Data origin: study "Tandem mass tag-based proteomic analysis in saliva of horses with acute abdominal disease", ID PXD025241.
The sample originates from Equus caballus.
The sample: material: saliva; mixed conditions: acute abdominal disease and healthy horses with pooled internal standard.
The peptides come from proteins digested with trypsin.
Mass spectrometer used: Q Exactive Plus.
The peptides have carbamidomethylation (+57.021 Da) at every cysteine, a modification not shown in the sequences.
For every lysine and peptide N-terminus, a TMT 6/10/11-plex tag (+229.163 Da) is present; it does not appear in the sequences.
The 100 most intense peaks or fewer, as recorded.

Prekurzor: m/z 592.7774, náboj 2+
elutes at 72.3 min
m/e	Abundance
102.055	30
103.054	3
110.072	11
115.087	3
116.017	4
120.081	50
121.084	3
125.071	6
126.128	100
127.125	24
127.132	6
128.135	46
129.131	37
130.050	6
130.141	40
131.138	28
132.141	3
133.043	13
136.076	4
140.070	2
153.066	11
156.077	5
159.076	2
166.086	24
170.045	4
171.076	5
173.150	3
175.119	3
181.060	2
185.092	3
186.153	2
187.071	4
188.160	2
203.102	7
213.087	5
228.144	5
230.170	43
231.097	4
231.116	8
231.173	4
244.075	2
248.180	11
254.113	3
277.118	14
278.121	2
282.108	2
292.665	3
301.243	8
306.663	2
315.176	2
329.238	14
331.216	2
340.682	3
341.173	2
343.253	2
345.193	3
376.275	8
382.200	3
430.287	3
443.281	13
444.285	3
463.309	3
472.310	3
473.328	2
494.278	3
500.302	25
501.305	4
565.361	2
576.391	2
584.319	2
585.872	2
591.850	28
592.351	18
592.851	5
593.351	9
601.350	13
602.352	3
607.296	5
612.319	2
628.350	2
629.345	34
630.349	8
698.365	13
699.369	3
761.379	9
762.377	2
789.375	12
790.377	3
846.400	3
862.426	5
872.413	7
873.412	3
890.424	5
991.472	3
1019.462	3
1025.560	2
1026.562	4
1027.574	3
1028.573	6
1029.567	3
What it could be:
1. VNGECTEF (confident)
Precursor error: +1.7 ppm
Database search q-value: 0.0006
Precursor neutral mass: 1183.540 Da
Specificity: one end was not made by the enzyme
What each peak is:
166.086: y1 +F
329.238: b1 +V
443.281: b2 +N
500.302: b3 +G
629.345: b4 +E
789.375: b5 +C
890.424: b6 +T
1019.462: b7 +E
277.118: y2-18
612.319: b4-17
872.413: b6-18
301.243: a1
472.310: a3
601.350: a4
761.379: a5
862.426: a6
991.472: a7
102.055: immonium E
120.081: immonium F
133.043: immonium C(cam)
230.170: tag ion
126.128: reporter
127.125: reporter
127.132: reporter
128.135: reporter
129.131: reporter
130.141: reporter
131.138: reporter
121.084: immonium F isotope
132.141: reporter isotope
231.173: tag ion isotope
278.121: y2-18 isotope
444.285: b2 isotope
501.305: b3 isotope
602.352: a4 isotope
630.349: b4 isotope
762.377: a5 isotope
790.377: b5 isotope
873.412: b6-18 isotope